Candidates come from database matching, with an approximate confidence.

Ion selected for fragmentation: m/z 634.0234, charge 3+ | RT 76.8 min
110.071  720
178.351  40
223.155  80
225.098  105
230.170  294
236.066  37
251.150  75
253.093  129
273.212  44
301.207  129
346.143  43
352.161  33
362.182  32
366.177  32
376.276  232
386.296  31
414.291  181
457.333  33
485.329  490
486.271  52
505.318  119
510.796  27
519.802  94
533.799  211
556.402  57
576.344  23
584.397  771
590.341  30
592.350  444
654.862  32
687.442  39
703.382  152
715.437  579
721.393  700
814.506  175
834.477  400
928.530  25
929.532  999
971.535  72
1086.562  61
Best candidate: (+229.16)-ALAVMVDHLESEK(+229.16) [0.99]
Mods: a TMT 6/10/11-plex tag on the N-terminus and a TMT 6/10/11-plex tag on K13
Molecular formula: C78[13C]8H144N18[15N]2O25S
Monoisotopic mass: 1899.0541 Da
Precursor mass error: -3.0 ppm
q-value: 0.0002
Precursor neutral mass: 1899.048 Da
Order not shown by the fragments: none
Matched peaks:
110.071  720 imm. H
178.351  40 n/a
223.155  80 int HL-CO
225.098  105 int DH-CO
230.170  294 intact tag
236.066  37 n/a
251.150  75 int HL
253.093  129 int DH
273.212  44 a1
301.207  129 b1
346.143  43 int MVD
352.161  33 int VDH
362.182  32 n/a
366.177  32 int DHL
376.276  232 y1
386.296  31 a2
414.291  181 b2
457.333  33 a3
485.329  490 b3
486.271  52 y6 2+
505.318  119 y2
510.796  27 n/a
519.802  94 n/a
533.799  211 b8 2+
556.402  57 a4
576.344  23 n/a
584.397  771 b4
590.341  30 b9 2+
592.350  444 y3
654.862  32 b10 2+
687.442  39 a5
703.382  152 y4-H2O
715.437  579 b5
721.393  700 y4
814.506  175 b6
834.477  400 y5
928.530  25 n/a
929.532  999 b7
971.535  72 y6
1086.562  61 y7

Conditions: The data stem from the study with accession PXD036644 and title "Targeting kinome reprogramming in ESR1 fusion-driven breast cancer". The study's record names Homo sapiens and Mus musculus. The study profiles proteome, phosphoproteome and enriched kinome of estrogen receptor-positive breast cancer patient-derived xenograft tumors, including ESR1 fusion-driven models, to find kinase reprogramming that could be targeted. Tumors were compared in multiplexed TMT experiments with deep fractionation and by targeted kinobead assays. Sample details: material: patient-derived xenograft tumor; clinical group: ER-positive breast cancer; fraction: 04. enzyme=trypsin. Mass spectrometer LTQ Orbitrap, fragmentation HCD.